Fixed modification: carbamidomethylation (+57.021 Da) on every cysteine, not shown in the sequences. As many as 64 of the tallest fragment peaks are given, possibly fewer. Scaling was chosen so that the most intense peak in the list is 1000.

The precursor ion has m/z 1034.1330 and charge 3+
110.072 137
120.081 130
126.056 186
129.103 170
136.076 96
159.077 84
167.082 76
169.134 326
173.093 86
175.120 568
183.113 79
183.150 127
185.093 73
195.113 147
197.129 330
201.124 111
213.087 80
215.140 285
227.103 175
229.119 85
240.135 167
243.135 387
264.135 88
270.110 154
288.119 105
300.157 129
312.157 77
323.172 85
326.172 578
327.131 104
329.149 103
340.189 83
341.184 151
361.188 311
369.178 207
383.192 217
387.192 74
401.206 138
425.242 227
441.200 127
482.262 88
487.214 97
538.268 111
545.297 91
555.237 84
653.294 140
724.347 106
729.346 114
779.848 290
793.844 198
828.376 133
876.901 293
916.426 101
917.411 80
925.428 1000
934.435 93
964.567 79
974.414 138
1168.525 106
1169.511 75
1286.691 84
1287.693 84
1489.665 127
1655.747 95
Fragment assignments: 175.120 -> y_1 +R, 538.268 -> y_4 +TFD, 724.347 -> y_5 +W, 1168.525 -> y_9, 653.294 -> y_10++ +H, 1489.665 -> y_12 +PS, 974.414 -> y_16++, 243.135 -> b_2 +IE, 300.157 -> b_3 +G, 401.206 -> b_4 +T, 729.346 -> b_7 +VND, 779.848 -> y_13-H3PO4++, 1655.747 -> y_14-H3PO4, 828.376 -> y_14-H3PO4++, 876.901 -> y_15-H3PO4++, 925.428 -> y_16-H3PO4++, 383.192 -> b_4-H2O, 482.262 -> b_5-H2O, 215.140 -> a_2, 159.077 -> internal GT, 167.082 -> internal PS-H2O, 169.134 -> internal PV-CO, 183.113 -> internal TV-H2O, 185.093 -> internal PS, 195.113 -> internal PP, 197.129 -> internal PV, 201.124 -> internal TV, 213.087 -> internal DP, 229.119 -> internal VE, 270.110 -> internal EGT-H2O, 288.119 -> internal EGT, 312.157 -> internal DPV, 326.172 -> internal PVE, 327.131 -> internal NDP, 329.149 -> internal VND, 387.192 -> internal EGTV, 425.242 -> internal PVEV, 441.200 -> internal DPVE, 487.214 -> internal YHW, 110.072 -> imm H, 120.081 -> imm F, 136.076 -> imm Y
Hits:
- IEGTVNDPVEVPPPS[Phospho]PSHGSYHWTFDR: 0.95
Error: +0.3 ppm | Share of listed intensity explained: 74% | Backbone bonds with an ion: 11 of 26 | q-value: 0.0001 | Protein: Succinate dehydrogenase [ubiquinone] cytochrome b small subunit, mitochondrial (B18P24.060, Q7SGY6) | Neutral mass: 3099.377 Da

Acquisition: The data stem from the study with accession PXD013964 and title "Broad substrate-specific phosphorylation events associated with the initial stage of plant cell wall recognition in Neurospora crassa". Source organism: Neurospora crassa. Sample details: strain: FGSC 2489; genotype: wild type; medium: Vogel's salts, pre-grown on 2% sucrose; treatment: cellobiose; dose: 0.5%; time: 2 minute; extract: IMAC phosphopeptide enrichment. enzyme=trypsin. Spectra from Q Exactive.